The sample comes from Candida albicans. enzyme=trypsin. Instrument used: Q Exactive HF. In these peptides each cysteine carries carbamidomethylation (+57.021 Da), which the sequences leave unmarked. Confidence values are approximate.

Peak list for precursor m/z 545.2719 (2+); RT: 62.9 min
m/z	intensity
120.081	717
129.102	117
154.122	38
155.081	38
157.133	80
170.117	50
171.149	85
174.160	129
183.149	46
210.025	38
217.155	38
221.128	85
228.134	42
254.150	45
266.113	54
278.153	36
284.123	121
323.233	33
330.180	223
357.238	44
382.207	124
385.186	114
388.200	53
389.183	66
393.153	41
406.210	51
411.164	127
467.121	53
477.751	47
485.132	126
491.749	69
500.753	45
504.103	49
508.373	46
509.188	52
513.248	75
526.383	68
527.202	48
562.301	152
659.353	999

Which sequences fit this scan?
(pyro)-QATFPGVQMK (confidence 0.98)

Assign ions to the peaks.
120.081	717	F immonium
129.102	117	y1-H2O
154.122	38	?
155.081	38	a2
157.133	80	?
170.117	50	?
171.149	85	?
174.160	129	?
183.149	46	?
210.025	38	?
217.155	38	?
221.128	85	?
228.134	42	internal VQ
254.150	45	internal PGV
266.113	54	b3-H2O
278.153	36	y2
284.123	121	b3
323.233	33	?
330.180	223	y6^2+
357.238	44	?
382.207	124	internal PGVQ
385.186	114	?
388.200	53	y3-H2O
389.183	66	y3-NH3
393.153	41	?
406.210	51	y3
411.164	127	?
467.121	53	?
477.751	47	?
485.132	126	?
491.749	69	?
500.753	45	?
504.103	49	?
508.373	46	?
509.188	52	?
513.248	75	internal PGVQM
526.383	68	?
527.202	48	?
562.301	152	y5
659.353	999	y6

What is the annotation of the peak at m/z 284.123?
The m/z 284.123 peak is b3, meaning the first 3 residues (QAT), charge 1+.

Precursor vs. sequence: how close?
By calculation the m/z is 545.2735, which means an error of -3.0 ppm.